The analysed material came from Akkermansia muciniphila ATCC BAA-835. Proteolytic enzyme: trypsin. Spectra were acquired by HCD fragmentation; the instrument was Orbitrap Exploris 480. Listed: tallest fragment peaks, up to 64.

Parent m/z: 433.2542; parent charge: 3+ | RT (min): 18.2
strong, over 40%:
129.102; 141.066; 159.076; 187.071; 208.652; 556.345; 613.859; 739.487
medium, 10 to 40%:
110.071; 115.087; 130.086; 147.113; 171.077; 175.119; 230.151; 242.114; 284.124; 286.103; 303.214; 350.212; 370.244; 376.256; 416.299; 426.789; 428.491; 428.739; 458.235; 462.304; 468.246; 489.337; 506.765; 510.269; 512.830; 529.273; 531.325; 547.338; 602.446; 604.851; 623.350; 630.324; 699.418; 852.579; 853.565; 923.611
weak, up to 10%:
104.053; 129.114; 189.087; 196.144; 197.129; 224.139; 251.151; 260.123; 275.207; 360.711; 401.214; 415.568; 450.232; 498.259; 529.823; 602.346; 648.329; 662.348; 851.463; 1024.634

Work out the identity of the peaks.
  147.113 y1 +K
  275.207 y2 +K
  376.256 y3 +T
  489.337 y4 +L
  739.487 y6 +HL
  370.244 y6(2+)
  852.579 y7 +L
  426.789 y7(2+)
  923.611 y8 +A
  462.304 y8(2+)
  512.830 y9(2+) +T
  556.345 y10(2+) +S
  613.859 y11(2+) +D
  187.071 b2 +AD
  129.102 y1-18
  130.086 y1-17
  547.338 y10-18(2+)
  604.851 y11-18(2+)
  159.076 a2
  171.077 internal ST-18
  189.087 internal ST
  230.151 internal TK
  242.114 internal STA-18
  251.151 internal LH
  260.123 internal STA
  110.071 imm H

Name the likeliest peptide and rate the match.
ADSTALHLLTKK (confidence 99%)

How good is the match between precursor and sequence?
Error in ppm: +0.5 (calculated m/z 433.2540).